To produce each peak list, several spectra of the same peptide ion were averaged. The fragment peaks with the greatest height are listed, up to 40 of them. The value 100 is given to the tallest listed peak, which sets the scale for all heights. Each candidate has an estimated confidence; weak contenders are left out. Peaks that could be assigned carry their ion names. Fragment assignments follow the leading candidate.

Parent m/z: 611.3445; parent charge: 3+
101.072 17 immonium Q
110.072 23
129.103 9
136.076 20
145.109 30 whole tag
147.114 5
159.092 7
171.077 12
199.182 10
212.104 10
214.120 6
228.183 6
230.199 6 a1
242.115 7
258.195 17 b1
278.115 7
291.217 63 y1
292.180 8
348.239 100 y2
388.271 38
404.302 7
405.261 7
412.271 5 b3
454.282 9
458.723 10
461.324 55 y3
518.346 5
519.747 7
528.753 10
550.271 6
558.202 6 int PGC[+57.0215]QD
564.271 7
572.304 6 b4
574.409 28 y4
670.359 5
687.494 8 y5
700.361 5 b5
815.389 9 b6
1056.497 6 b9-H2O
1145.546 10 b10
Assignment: [+144.1021]-LPGC[+57.0215]QDTGTAIILGK[+144.1021]
How sure: 99%
Mods: an iTRAQ 4-plex tag on the N-terminus, carbamidomethylation on C4 and an iTRAQ 4-plex tag on K15 | Chemical formula: C74[13C]6H138N20[15N]2O24S | Calculated mass: 1831.0117 Da | Intensity explained: 61% | Bonds covered: 10 of 14 | Stretches of unproven order: P2-G3, T7-A10

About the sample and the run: Species of origin: Plasmodium falciparum. Precursors were fragmented using HCD.